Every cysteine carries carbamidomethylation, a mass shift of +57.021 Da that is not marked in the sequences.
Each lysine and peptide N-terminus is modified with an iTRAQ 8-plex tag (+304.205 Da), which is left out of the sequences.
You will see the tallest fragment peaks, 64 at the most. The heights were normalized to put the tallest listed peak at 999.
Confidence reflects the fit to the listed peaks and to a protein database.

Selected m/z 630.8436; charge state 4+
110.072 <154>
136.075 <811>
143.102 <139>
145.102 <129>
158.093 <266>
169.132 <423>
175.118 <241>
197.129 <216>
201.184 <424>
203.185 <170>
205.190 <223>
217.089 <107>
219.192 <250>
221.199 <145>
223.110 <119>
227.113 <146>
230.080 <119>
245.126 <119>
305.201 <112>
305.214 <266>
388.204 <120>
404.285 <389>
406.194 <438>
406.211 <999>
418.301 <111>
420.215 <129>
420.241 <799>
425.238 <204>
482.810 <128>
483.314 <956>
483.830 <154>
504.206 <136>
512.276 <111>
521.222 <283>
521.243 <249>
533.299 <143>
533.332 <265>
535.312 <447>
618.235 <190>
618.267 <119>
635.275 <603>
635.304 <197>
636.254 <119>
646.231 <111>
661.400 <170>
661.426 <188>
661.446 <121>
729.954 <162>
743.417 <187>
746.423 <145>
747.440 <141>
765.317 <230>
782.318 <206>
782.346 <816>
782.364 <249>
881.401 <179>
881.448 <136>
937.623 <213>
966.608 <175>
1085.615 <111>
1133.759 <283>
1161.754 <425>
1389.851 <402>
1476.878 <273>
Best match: DLKPVLDSYVFNDGSSR
Estimated confidence: secure
Also possible: none in contention
Modifications: only the fixed ones
Molecular formula: C98[13C]14H178N28[15N]2O35
Monoisotopic mass: 2519.3481 Da
Error: -1.1 ppm
Cleavages seen: 12 of 16
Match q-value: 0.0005
Organism: Felis catus
Precursor neutral mass: 2519.345 Da
Order taken from the database: P4-V5, L6-D7, G14-S16
Assigned peaks:
imm Y	136.08
y1-NH3	158.09
internal PV-CO	169.13
y1	175.12
internal PV	197.13
y2-NH3	245.13
intact tag	305.21
y4	406.21
b1	420.24
internal PVLD	425.24
b3(2+)	483.31
y5-NH3	504.21
y5	521.22
b2	533.33
y6	635.28
b8-H2O(2+)	729.95
y7-NH3	765.32
y7	782.35
y8	881.40
a3	937.62
b5	1161.75
b7	1389.85
b8	1476.88

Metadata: The sample material stems from Felis catus. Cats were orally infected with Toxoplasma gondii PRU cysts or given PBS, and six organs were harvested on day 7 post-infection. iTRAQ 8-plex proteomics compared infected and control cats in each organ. Sample details: time: 7 days post-infection. The protease used was trypsin. Acquisition instrument: TripleTOF 5600.